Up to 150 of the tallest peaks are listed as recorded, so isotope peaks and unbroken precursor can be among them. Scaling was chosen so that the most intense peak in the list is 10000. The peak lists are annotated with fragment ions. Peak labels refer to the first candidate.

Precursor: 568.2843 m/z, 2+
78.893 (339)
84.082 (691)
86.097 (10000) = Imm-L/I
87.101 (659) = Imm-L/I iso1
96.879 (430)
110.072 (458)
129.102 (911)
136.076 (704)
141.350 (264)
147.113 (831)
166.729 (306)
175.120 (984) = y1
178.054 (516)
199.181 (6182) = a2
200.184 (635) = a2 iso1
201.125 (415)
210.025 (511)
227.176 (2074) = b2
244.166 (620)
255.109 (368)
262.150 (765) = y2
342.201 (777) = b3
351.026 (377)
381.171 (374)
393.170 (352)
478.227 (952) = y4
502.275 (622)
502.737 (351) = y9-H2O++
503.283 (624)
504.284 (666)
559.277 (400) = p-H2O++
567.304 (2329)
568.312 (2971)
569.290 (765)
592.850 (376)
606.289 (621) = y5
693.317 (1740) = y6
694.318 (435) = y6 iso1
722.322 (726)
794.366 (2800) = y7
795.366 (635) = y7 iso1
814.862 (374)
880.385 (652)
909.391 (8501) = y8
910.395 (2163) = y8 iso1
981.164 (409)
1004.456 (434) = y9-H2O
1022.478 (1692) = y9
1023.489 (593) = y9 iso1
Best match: ILDTSQSESR
Match probability: 99%
Theoretical neutral mass: 1134.5517 Da | Mass error: +2.1 ppm | Cleavages seen: 8 of 9 | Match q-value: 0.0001 | Taxon: Saccharomyces cerevisiae | Residues the ladder does not order: S7-E8

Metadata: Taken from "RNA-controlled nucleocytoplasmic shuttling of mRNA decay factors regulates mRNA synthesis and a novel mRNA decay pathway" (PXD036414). Sample: Saccharomyces cerevisiae. Sample conditions: treatment: anti-FLAG pull-down (bait Xrn1-FLAG); extract: SDS-PAGE in-gel tryptic digest. Digest: trypsin. Fragment spectra were generated by HCD and measured on Q Exactive.